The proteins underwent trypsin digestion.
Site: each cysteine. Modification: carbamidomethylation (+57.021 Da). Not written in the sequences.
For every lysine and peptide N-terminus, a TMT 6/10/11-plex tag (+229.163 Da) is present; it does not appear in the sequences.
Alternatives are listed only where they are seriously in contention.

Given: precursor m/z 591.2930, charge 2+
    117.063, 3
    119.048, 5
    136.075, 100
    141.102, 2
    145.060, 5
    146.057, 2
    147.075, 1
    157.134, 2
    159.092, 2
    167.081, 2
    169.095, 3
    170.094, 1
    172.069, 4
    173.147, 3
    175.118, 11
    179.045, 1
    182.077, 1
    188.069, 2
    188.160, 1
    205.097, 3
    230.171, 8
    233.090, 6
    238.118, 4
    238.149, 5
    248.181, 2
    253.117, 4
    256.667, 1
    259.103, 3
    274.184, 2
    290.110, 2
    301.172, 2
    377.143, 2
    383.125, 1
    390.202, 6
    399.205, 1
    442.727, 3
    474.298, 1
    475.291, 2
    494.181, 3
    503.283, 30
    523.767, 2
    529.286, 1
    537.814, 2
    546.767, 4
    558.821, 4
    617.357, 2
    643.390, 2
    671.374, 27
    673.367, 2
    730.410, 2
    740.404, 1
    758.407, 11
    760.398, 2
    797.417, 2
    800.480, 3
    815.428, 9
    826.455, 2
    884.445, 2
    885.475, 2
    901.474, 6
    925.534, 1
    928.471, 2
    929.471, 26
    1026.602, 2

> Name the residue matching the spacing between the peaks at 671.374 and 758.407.
The distance between the peaks is 87.033, which fits the residue mass of serine (S), 87.032.

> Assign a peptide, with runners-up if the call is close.
#1 CLPASGNYA [99%]

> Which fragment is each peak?
136.075 immonium Y
145.060 internal SG
230.171 whole tag
253.117 y2
259.103 internal SGN
390.202 b1
475.291 a2
503.283 b2
671.374 b4
730.410 a5
740.404 b5-18
758.407 b5
797.417 b6-18
815.428 b6
901.474 a7
929.471 b7

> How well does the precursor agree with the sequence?
Calculated m/z 591.2948 implies an error of -3.0 ppm.

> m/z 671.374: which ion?
For m/z 671.374, the assignment is b4: the first 4 residues (CLPA), charge 1+.

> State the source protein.
Cysteine peptidase 3 (A0A8K1NY12, Haematococcus lacustris), residues 455 to 463.

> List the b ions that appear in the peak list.
b1, b2, b4, b5, b6 and b7.